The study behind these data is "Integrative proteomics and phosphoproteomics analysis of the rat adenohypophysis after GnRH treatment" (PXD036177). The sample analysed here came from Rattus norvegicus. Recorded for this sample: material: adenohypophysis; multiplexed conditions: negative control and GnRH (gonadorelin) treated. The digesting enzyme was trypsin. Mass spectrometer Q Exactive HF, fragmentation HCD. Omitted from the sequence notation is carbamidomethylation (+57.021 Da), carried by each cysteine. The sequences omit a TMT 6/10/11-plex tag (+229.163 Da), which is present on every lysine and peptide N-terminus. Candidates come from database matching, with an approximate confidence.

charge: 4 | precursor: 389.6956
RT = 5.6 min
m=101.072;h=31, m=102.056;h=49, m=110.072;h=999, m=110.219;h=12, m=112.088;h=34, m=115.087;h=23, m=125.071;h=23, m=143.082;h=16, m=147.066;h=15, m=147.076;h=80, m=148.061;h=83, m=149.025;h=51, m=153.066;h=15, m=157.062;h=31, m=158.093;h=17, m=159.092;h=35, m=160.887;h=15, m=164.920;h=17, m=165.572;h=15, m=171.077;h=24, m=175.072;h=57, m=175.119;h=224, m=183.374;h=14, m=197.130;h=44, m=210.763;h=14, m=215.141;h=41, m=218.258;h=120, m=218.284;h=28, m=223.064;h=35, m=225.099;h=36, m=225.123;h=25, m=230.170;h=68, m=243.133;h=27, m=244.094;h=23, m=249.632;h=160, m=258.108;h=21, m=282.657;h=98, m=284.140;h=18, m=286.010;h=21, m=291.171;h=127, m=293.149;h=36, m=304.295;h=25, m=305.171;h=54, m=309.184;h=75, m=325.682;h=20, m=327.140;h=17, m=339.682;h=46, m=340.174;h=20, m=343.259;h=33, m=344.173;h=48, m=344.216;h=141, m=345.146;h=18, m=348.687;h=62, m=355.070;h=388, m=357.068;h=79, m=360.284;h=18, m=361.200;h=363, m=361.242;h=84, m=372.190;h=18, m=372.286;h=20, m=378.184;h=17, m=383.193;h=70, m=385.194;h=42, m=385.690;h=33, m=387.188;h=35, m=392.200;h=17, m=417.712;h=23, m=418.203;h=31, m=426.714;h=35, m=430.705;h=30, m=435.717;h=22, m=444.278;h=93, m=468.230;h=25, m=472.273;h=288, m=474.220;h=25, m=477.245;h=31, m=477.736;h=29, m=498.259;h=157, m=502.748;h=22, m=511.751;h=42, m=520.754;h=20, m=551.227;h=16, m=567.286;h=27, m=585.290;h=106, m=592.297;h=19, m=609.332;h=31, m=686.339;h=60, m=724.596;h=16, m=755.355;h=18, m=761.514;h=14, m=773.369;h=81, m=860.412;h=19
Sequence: NQHSSSTSHWR (very strong, 99%)
Formula: C62[13C]4H99N22[15N]O21
Explained intensity: 64%
Taxon: Rattus norvegicus
Residues the ladder does not order: none
Marked peaks:
  101.072 immonium Q
  110.072 immonium H
  112.088 immonium R-NH3
  147.076 int(SS-CO)
  157.062 int(SS-H2O)
  158.093 y1-NH3
  159.092 immonium W
  175.072 int(SS)
  175.119 y1
  225.099 int(HS)
  230.170 cleaved tag
  249.632 y3²⁺
  284.140 y4-H2O²⁺
  293.149 y4²⁺
  305.171 b3²⁺
  339.682 b4-H2O²⁺
  340.174 b4-NH3²⁺
  344.173 y2-NH3
  344.216 b1
  348.687 b4²⁺
  361.200 y2
  378.184 y6-H2O²⁺
  383.193 b5-H2O²⁺
  385.194 prec-H2O⁴⁺
  387.188 y6²⁺
  392.200 b5²⁺
  426.714 b6-H2O²⁺
  430.705 y7²⁺
  435.717 b6²⁺
  444.278 a2
  472.273 b2
  474.220 y8²⁺
  498.259 y3
  520.754 b8-H2O²⁺
  567.286 y4-H2O
  585.290 y4
  609.332 b3
  686.339 y5
  755.355 y6-H2O
  773.369 y6
  860.412 y7